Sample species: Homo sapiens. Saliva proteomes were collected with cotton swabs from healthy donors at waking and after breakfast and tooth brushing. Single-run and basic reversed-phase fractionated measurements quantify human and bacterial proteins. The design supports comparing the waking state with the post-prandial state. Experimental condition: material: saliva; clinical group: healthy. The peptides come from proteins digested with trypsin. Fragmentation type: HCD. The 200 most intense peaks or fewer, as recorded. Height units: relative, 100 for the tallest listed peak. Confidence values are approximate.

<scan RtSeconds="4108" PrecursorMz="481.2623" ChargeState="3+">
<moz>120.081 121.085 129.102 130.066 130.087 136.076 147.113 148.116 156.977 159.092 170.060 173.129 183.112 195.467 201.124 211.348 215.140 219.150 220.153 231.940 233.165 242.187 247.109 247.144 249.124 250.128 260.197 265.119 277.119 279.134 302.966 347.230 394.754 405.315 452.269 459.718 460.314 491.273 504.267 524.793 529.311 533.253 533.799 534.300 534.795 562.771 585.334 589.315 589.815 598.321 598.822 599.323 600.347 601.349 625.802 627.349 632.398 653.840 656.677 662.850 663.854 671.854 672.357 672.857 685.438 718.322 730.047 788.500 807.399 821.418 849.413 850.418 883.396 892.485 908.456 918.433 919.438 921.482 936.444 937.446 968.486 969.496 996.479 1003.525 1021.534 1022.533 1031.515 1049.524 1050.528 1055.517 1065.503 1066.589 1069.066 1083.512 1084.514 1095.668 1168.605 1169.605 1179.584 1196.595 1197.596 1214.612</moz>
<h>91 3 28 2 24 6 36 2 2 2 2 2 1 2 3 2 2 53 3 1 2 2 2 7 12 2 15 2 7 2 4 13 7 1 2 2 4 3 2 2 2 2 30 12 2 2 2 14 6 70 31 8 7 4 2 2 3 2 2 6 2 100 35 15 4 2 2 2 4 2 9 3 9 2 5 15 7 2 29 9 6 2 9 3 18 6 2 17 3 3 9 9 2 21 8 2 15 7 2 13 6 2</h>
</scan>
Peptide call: VFEYDRATLSLK
Confidence: very strong, 99%
Other contenders: n/a
Modifications: none; Elemental formula: C66H104N16O20; Monoisotopic mass: 1440.7613 Da; Precursor mass error: +2.6 ppm; Intensity explained: 67%; Bond coverage: 10 of 11; Species: Homo sapiens
Ions assigned:
120.081: imm F
121.085: imm F isotope
129.102: y1-H2O
130.087: y1-NH3
136.076: imm Y
147.113: y1
148.116: y1 isotope
173.129: LS-CO internal
183.112: LS-H2O internal
201.124: LS internal
215.140: TL internal
219.150: a2
220.153: a2 isotope
242.187: y2-H2O
247.144: b2
249.124: FE-CO internal
250.128: FE-CO internal isotope
260.197: y2
277.119: FE internal
347.230: y3
394.754: y7 2+
452.269: y8 2+
460.314: y4
524.793: y9-H2O 2+
533.799: y9 2+
534.300: y9 2+ isotope
589.315: y10-H2O 2+
589.815: y10-H2O 2+ isotope
598.321: y10 2+
598.822: y10 2+ isotope
599.323: y10 2+ 2nd isotope
632.398: y6
662.850: y11-H2O 2+
671.854: y11 2+
672.357: y11 2+ isotope
672.857: y11 2+ 2nd isotope
788.500: y7
1066.589: y9